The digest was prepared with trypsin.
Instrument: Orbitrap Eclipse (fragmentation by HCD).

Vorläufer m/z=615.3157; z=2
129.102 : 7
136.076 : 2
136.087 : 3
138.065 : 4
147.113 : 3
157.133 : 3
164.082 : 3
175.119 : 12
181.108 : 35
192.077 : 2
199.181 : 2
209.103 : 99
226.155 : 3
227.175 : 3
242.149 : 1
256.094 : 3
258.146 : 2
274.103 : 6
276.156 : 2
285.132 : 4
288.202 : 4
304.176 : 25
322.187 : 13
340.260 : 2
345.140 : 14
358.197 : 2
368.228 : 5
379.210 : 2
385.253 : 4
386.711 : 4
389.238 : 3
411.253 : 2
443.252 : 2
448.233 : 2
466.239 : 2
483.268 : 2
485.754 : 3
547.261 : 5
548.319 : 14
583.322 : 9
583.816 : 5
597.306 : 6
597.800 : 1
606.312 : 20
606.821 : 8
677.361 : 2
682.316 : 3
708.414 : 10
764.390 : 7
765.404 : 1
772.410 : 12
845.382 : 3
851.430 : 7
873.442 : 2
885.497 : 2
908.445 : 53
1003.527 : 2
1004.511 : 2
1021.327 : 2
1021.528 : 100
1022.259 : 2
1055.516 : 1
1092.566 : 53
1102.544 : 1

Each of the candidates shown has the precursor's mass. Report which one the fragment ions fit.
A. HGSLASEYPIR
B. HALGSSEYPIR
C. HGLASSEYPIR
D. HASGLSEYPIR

Best fit: B
Number of matched b and y ions: 11 for A, 17 for B, 13 for C and 13 for D.

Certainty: 0.99
Assigned peaks:
| m/z | ion |
|---|---|
| 136.076 | imm Y |
| 175.119 | y(1) |
| 181.108 | a(2) |
| 209.103 | b(2) |
| 242.149 | int(ALG) |
| 258.146 | int(LGS) |
| 288.202 | y(2) |
| 304.176 | b(3)-H2O |
| 322.187 | b(3) |
| 368.228 | y(3)-NH3 |
| 379.210 | b(4) |
| 385.253 | y(3) |
| 448.233 | b(5)-H2O |
| 466.239 | b(5) |
| 548.319 | y(4) |
| 606.312 | p-H2O^2+ |
| 677.361 | y(5) |
| 682.316 | b(7) |
| 764.390 | y(6) |
| 845.382 | b(8) |
| 851.430 | y(7) |
| 908.445 | y(8) |
| 1003.527 | y(9)-H2O |
| 1004.511 | y(9)-NH3 |
| 1021.528 | y(9) |
| 1055.516 | b(10) |
| 1092.566 | y(10) |